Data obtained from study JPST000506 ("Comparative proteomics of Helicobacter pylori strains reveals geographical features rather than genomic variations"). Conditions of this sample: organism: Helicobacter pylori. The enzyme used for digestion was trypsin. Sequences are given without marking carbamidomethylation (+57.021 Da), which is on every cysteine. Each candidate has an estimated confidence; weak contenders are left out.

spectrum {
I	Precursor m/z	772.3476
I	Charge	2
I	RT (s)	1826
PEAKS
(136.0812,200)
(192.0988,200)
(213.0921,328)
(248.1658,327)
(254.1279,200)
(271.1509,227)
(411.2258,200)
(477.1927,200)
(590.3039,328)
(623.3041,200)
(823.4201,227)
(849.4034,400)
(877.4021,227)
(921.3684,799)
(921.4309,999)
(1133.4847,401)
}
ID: NREFATSDPDYTK
Confidence: good, 90%
Mods: none
Mass error: -9.3 ppm
Matched intensity: 22%
Backbone bonds with an ion: 3 of 12
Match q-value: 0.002
Species: Helicobacter pylori
Measured neutral mass: 1542.681 Da
Residues whose order the peaks leave open: N1-R2, E3-D8, P9-D10, Y11-K13
Marked peaks: 254.1279: b2-NH3, 271.1509: b2, 411.2258: y3, 623.3041: y5, 1133.4847: b10